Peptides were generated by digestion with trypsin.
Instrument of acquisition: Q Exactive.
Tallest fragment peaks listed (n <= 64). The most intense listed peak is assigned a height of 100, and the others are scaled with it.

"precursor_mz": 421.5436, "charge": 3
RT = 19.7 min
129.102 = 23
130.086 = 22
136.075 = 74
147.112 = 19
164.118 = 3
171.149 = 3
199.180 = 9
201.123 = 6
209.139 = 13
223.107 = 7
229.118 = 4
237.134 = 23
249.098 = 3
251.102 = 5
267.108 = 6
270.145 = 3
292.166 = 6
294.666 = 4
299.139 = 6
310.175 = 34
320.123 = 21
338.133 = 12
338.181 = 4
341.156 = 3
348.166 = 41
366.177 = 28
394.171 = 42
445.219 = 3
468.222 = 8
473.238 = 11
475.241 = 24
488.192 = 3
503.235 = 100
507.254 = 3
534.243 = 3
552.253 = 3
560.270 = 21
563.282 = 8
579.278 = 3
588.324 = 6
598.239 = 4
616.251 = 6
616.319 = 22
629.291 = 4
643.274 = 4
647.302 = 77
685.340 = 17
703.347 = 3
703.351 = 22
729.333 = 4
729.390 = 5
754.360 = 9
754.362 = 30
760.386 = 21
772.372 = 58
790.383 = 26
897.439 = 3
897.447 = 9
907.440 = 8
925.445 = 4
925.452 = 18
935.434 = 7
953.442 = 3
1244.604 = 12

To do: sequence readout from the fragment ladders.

Precursor at m/z 421.5436 and 3+, hence neutral mass 1261.609 Da.

Stepping through the y ions from the C-terminus, beginning from water plus a proton (19.018):
y1 147.112: +128.094 = K
y2 310.175: +163.063 = Y
y3 473.238: +163.063 = Y
y4 560.270: +87.032 = S
y5 647.302: +87.032 = S
y6 760.386: +113.084 = L/I
y7 897.447: +137.061 = H
Mass difference, last y ion to MH+: 365.17 = a gap (residues unknown)

b series from the N-terminal end, starting value H+ (1.007):
b2 237.134: +236.127 = a gap that may be H + V (this step gives no order)
b3 366.177: +129.043 = E
b4 503.235: +137.058 = H
b5 616.319: +113.084 = L/I
b6 703.351: +87.032 = S
b7 790.383: +87.032 = S
b8 953.442: +163.059 = Y
MH+ - H2O - last b ion: 291.16 = a gap that may be K + Y (this step gives no order)

Sequence with mass gaps: (236.127 Da)EHLSSYYK. L = Leu or Ile.

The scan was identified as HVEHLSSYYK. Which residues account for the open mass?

HV weighs 236.127, for the gap of 236.127.
Whole peptide: calculated 1261.609 Da, measured 1261.609.

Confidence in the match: high, 99%
Peaks accounted for: 129.102 y1-H2O, 130.086 y1-NH3, 136.075 imm. Y, 147.112 y1, 201.123 int. LS, 209.139 a2, 223.107 int. SY-CO, 229.118 int. VE, 237.134 b2, 249.098 int. EH-H2O, 251.102 int. SY, 267.108 int. EH, 292.166 y2-H2O, 310.175 y2, 320.123 int. SSY-H2O, 338.133 int. SSY, 338.181 a3, 348.166 b3-H2O, 366.177 b3, 468.222 b8-H2O(2+), 473.238 y3, 475.241 a4, 503.235 b4, 560.270 y4, 563.282 y9(2+), 588.324 a5, 616.319 b5, 629.291 y5-H2O, 647.302 y5, 685.340 b6-H2O, 703.351 b6, 760.386 y6, 772.372 b7-H2O, 790.383 b7, 897.447 y7, 925.452 a8, 935.434 b8-H2O, 953.442 b8